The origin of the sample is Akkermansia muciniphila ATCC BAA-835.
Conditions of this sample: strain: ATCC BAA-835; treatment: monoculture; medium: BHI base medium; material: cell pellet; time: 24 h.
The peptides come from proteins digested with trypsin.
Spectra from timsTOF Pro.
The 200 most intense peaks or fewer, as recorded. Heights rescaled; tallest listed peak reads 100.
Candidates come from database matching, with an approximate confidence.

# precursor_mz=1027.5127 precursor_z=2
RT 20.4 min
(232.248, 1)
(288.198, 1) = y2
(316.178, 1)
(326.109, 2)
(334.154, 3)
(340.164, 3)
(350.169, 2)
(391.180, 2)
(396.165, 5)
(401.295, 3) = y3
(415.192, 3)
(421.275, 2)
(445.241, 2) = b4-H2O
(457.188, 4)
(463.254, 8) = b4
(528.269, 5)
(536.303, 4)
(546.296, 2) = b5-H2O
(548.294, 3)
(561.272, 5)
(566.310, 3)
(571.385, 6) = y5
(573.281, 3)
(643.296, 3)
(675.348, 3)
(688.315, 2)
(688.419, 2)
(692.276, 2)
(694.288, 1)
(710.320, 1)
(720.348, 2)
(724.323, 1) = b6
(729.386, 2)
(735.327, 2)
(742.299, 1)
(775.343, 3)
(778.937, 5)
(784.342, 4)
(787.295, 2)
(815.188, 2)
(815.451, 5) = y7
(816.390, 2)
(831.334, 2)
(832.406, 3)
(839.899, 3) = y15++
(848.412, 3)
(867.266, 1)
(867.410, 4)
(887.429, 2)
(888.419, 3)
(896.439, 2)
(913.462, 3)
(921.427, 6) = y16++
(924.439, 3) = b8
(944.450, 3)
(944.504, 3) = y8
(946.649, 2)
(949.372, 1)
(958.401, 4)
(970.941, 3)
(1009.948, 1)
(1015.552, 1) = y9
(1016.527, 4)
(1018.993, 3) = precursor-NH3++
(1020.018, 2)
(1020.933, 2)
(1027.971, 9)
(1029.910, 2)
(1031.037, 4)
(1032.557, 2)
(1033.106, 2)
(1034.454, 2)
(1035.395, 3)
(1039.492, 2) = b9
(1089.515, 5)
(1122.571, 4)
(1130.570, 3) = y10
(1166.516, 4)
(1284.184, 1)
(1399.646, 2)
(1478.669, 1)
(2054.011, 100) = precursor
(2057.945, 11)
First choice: LVYSTC(cam)SIDAEEDGLLIR (0.90)
Theoretical neutral mass: 2053.0038 Da | Precursor mass error: +3.4 ppm | Backbone bonds with an ion: 11 of 17 | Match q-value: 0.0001 | From protein: Sun protein (Amuc_0561, B2UP28) | Residues: 360-377 | Protein's organism: Akkermansia muciniphila | Precursor neutral mass: 2053.011 Da